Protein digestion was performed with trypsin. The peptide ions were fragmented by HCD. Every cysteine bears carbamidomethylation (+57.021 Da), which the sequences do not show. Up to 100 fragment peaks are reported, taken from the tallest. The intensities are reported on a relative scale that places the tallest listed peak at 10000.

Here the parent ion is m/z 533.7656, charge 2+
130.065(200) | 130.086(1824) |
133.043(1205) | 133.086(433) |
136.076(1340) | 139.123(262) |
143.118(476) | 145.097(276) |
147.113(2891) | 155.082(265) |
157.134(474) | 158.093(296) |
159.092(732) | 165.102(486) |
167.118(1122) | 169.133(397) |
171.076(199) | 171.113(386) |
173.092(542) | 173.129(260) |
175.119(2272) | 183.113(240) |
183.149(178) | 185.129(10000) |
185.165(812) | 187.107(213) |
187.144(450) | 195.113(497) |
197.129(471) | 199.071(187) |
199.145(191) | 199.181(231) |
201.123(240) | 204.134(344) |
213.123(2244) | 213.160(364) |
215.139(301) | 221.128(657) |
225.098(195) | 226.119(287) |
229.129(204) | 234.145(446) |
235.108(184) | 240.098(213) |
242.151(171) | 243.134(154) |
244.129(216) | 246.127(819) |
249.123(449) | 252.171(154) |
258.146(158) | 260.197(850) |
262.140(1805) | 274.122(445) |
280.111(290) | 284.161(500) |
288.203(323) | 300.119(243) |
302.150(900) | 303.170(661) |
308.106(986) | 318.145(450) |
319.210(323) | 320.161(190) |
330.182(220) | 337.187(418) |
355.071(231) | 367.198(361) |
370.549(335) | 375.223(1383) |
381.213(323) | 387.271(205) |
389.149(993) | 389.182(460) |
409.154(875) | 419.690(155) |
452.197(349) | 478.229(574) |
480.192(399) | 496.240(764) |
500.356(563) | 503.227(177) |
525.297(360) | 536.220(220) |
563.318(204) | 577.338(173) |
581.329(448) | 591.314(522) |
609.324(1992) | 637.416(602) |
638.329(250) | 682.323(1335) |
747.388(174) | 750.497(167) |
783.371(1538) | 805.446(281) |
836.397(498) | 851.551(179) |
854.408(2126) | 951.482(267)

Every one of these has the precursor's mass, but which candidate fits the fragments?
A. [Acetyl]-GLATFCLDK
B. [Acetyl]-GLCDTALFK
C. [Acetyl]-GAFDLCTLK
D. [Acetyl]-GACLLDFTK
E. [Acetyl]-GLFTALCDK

Which one? A, [Acetyl]-GLATFCLDK. The counts of b and y ions that match are 8 for A, 3 for B, 4 for C, 2 for D and 4 for E.

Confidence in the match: 99%
Labelled peaks:
mz,ion
130.086,y1-NH3
133.043,imm(C(cam))
145.097,internal AT-CO
147.113,y1
155.082,internal AT-H2O
173.092,internal AT
185.129,a2
195.113,b2-H2O
213.123,b2
221.128,internal TF-CO
244.129,y2-H2O
246.127,internal CL-CO
249.123,internal TF
262.140,y2
274.122,internal CL
280.111,internal FC-CO
284.161,b3
302.150,internal ATF-H2O
308.106,internal FC
320.161,internal ATF
367.198,b4-H2O
375.223,y3
389.149,internal CLD
409.154,internal TFC
480.192,internal ATFC
536.220,internal FCLD
682.323,y5
783.371,y6
836.397,y7-H2O
854.408,y7